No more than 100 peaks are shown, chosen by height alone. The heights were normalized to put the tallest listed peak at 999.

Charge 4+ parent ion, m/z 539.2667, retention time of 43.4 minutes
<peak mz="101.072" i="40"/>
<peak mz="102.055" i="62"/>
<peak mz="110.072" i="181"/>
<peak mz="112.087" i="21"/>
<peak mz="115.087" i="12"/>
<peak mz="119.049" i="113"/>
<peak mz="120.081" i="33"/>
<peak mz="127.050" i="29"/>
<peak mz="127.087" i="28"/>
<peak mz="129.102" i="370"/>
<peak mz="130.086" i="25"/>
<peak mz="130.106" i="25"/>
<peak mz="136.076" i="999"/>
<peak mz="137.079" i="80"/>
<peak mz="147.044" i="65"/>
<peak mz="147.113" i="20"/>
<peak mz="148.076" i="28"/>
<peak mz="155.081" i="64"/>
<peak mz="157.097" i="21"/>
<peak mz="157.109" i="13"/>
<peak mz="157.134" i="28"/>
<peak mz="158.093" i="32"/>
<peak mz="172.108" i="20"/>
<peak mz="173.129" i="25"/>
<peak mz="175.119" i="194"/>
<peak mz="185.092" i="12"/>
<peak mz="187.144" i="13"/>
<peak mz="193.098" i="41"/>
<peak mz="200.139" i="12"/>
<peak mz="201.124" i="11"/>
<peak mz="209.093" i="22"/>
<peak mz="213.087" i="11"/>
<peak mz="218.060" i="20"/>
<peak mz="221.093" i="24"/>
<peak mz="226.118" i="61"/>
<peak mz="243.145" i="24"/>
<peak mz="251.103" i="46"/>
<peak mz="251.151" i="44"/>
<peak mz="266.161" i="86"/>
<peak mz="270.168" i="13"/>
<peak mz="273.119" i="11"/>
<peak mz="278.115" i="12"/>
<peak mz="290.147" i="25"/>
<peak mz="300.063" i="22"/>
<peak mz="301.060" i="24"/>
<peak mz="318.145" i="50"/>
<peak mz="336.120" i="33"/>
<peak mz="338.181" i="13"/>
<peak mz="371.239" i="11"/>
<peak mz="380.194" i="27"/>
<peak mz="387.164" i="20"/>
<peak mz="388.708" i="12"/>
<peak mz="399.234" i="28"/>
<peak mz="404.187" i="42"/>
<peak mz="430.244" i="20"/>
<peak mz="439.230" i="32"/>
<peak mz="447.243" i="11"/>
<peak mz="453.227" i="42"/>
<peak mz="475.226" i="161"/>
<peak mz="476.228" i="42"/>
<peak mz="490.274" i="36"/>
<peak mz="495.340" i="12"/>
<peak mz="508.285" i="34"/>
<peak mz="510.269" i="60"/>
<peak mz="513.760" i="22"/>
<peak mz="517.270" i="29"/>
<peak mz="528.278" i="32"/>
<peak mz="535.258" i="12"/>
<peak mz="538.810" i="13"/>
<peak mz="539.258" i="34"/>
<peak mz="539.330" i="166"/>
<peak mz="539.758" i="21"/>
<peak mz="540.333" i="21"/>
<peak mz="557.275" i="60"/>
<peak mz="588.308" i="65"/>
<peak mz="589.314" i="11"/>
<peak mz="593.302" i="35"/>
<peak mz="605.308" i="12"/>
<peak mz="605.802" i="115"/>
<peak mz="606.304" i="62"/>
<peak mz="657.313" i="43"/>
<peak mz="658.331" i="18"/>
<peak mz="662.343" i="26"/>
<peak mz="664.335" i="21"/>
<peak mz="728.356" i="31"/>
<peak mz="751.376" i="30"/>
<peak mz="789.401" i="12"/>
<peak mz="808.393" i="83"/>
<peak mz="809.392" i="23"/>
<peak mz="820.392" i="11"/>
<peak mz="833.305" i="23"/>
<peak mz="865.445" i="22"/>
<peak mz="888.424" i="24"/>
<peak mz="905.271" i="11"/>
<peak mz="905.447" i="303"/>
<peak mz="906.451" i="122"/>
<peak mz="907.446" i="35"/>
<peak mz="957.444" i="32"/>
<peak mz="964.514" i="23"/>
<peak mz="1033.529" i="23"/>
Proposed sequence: YGDYNKEIHKPGYLANDR picked at isotope +1 (0.90)
Elemental formula: C96H141N27O30 | Theoretical neutral mass: 2152.0338 Da
Fragment assignments: 175.119 [y(1)], 290.147 [y(2)], 404.187 [y(3)], 475.226 [y(4)], 588.308 [y(5)], 751.376 [y(6)], 808.393 [y(7)], 905.447 [y(8)], 453.227 [y(8)^2+], 1033.529 [y(9)], 517.270 [y(9)^2+], 221.093 [b(2)], 336.120 [b(3)], 157.109 [y(1)-H2O], 158.093 [y(1)-NH3], 273.119 [y(2)-NH3], 387.164 [y(3)-NH3], 888.424 [y(8)-NH3], 664.335 [b(11)-H2O^2+], 193.098 [a(2)], 127.087 [internal-PG-CO], 155.081 [internal-PG], 243.145 [internal-NK], 251.151 [internal-IH], 266.161 [internal-HK], 278.115 [internal-YN], 318.145 [internal-PGY], 380.194 [internal-EIH], 508.285 [internal-KEIH], 102.055 [imm E], 110.072 [imm H], 112.087 [imm R-NH3], 136.076 [imm Y], 137.079 [imm Y isotope], 476.228 [y(4) isotope], 589.314 [y(5) isotope], 809.392 [y(7) isotope], 906.451 [y(8) isotope]

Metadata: organism=Homo sapiens. Experimental condition: material: peripheral blood mononuclear cells; treatment: inflammatory stimulation; extract: cytoplasmic protein fraction; method: Q Exactive, shotgun LC-MS/MS. Digestion enzyme: trypsin. Peptide fragmentation: HCD.